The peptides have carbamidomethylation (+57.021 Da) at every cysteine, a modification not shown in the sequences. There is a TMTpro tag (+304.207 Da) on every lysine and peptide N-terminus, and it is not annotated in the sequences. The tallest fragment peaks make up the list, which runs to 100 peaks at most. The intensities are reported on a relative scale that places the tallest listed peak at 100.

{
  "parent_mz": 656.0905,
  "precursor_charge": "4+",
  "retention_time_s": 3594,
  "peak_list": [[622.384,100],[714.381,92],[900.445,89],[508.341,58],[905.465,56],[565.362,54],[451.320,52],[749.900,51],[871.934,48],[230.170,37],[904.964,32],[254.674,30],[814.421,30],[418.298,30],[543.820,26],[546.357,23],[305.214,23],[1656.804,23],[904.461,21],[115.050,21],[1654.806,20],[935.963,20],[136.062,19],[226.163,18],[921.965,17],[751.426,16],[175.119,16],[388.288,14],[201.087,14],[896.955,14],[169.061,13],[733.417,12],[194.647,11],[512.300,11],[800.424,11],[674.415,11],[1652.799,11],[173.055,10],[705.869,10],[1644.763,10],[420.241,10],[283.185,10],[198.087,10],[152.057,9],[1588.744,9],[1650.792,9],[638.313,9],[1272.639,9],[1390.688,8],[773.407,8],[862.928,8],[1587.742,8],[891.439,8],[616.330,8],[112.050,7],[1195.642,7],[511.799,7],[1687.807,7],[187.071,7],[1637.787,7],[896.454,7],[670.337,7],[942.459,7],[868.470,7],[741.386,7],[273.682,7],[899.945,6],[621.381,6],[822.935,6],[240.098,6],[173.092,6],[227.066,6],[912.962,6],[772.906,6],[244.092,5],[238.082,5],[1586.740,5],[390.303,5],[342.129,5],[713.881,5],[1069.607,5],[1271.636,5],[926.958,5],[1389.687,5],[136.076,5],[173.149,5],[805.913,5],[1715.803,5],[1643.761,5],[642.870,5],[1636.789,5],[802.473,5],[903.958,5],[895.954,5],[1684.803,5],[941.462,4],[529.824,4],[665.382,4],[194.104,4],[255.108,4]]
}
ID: LQQQQRPEDAEDGAEGGGK
Match confidence: secure
Modified residues: only the fixed ones; Precursor error: -0.4 ppm; Backbone bonds with an ion: 15 of 18; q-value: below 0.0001; Taxon: Homo sapiens; Measured neutral mass: 2620.333 Da; Order not shown by the fragments: Q5-R6, P7-D9
Fragment annotation:
- internal GG, 115.050
- internal DG, 173.055
- internal AE-CO, 173.092
- internal DA, 187.071
- internal AE, 201.087
- y1^2, 226.163
- internal DGA, 244.092
- y2^2, 254.674
- y3^2, 283.185
- cleaved tag, 305.214
- internal PED, 342.129
- a1, 390.303
- b1, 418.298
- y1, 451.320
- y2, 508.341
- b6^2, 543.820
- b2, 546.357
- y3, 565.362
- y4, 622.384
- b3, 674.415
- b9-NH3^2, 705.869
- b9^2, 714.381
- y5-H2O, 733.417
- b10-NH3^2, 741.386
- b10^2, 749.900
- y5, 751.426
- b4, 802.473
- b11-NH3^2, 805.913
- b11^2, 814.421
- b12-H2O^2, 862.928
- b12^2, 871.934
- b13-H2O^2, 891.439
- b13^2, 900.445
- b14-H2O^2, 926.958
- b14^2, 935.963
- b6-NH3, 1069.607

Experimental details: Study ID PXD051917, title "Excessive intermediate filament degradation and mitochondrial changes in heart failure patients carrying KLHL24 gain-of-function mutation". Species sampled: Homo sapiens. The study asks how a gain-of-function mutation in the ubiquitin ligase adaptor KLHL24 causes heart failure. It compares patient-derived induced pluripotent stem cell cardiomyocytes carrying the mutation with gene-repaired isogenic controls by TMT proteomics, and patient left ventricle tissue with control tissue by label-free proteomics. Digestion of the proteins employed trypsin. Which instrument and fragmentation? Orbitrap Exploris 480 and HCD.